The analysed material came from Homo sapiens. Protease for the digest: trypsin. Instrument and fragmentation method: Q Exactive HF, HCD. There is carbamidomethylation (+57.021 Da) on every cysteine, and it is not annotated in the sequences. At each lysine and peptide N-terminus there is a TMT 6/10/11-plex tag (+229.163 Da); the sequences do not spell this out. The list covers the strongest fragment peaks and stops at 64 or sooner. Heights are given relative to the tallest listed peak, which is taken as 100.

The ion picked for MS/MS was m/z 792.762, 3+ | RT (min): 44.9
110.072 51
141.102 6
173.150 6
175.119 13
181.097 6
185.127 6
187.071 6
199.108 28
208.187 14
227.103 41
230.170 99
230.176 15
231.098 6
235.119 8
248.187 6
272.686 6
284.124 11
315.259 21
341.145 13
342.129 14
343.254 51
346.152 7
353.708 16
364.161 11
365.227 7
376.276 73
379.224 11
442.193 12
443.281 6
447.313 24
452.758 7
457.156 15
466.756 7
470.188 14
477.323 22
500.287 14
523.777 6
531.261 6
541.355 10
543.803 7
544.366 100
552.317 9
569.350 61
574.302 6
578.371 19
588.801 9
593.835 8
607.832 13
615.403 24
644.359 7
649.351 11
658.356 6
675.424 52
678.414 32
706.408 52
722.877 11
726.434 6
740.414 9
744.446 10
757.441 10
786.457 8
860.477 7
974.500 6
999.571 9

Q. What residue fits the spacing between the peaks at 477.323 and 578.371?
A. The difference is 101.048, which corresponds to threonine (T), residue mass 101.048.

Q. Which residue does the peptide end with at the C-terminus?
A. The residue is lysine (K).

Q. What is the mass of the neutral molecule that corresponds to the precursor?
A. 2375.264 Da. Working: subtract the proton mass 1.00728 from the m/z, then multiply by 3.

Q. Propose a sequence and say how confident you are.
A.
1. RELEIESQTEEQPTTK 99%

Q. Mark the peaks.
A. whole tag = 230.17, y1 = 376.28, y4 = 675.42, y2 = 477.32, y3 = 578.37, b6(2+) = 500.29, b8(2+) = 607.83, b4(2+) = 379.22, b9-18(2+) = 649.35, b10(2+) = 722.88, b4 = 757.44, b4-17 = 740.41, b6 = 999.57, y5-17 = 786.46, b7(2+) = 543.80, b9(2+) = 658.36
Probably co-isolated: LPEHPEGGEPEDDEAPAK/3 at m/z 792.40, with y2 = 447.31, y3 = 544.37, b3 = 569.35, y4 = 615.40, b4 = 706.41, y5 = 744.45, y7 = 974.50